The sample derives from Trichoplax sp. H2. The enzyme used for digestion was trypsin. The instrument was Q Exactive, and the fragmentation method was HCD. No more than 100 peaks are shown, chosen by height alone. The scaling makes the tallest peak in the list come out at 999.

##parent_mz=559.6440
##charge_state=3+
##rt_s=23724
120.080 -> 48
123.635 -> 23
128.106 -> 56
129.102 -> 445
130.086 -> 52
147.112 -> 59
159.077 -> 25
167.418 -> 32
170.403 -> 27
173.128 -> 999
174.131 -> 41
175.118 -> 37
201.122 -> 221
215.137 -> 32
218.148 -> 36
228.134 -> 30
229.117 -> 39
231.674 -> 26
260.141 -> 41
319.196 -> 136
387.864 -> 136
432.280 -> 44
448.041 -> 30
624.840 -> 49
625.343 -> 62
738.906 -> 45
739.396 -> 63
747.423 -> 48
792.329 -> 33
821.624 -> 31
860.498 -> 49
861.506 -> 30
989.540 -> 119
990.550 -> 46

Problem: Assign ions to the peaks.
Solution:
m/z 129.102: y1-H2O
m/z 130.086: y1-NH3
m/z 147.112: y1
m/z 173.128: a2
m/z 174.131: a2 isotope
m/z 201.122: b2
m/z 215.137: int(IT)
m/z 218.148: y2
m/z 229.117: int(ID)
m/z 260.141: int(MK)
m/z 319.196: y3
m/z 432.280: y4
m/z 624.840: y11 2+
m/z 625.343: y11 2+ isotope
m/z 738.906: y13 2+
m/z 747.423: y7
m/z 860.498: y8
m/z 861.506: y8 isotope
m/z 989.540: y9
m/z 990.550: y9 isotope

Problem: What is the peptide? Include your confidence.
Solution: SIIDMKEIESVITAK
Certainty: 99%

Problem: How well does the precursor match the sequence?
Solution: The expected m/z is 559.6428, making the error +2.1 ppm.

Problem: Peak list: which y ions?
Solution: y1, y2, y3, y4, y7, y8, y9, y11 and y13.

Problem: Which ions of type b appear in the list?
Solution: b2.